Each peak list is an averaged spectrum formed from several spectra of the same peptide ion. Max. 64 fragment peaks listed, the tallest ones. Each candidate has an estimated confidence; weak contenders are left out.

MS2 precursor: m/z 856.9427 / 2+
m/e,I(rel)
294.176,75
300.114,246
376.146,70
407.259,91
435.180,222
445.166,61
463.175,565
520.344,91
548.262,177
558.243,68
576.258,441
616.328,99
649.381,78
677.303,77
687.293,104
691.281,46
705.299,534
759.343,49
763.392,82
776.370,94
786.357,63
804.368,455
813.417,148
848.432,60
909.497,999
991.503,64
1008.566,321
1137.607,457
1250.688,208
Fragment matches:
294.18: y2 +FK
407.26: y3 +L
520.34: y4 +I
649.38: y5 +E
909.50: y7 +PY
1008.57: y8 +V
1137.61: y9 +E
1250.69: y10 +I
813.42: y13++ +PDY
300.11: b3 +SPD
463.18: b4 +Y
576.26: b5 +I
705.30: b6 +E
804.37: b7 +V
445.17: b4-H2O
558.24: b5-H2O
687.29: b6-H2O
786.36: b7-H2O
435.18: a4
548.26: a5
677.30: a6
776.37: a7
376.15: PDY internal
616.33: PYEIL internal
763.39: PYEILF internal
Proposed sequence: SPDYIEVPYEILFK, 0.99
Modified residues: none | Elemental formula: C83H121N15O24 | Share of listed intensity explained: 96% | Bonds covered: 10 of 13

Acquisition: Source species: Zea mays. MS2 fragmentation method: CID.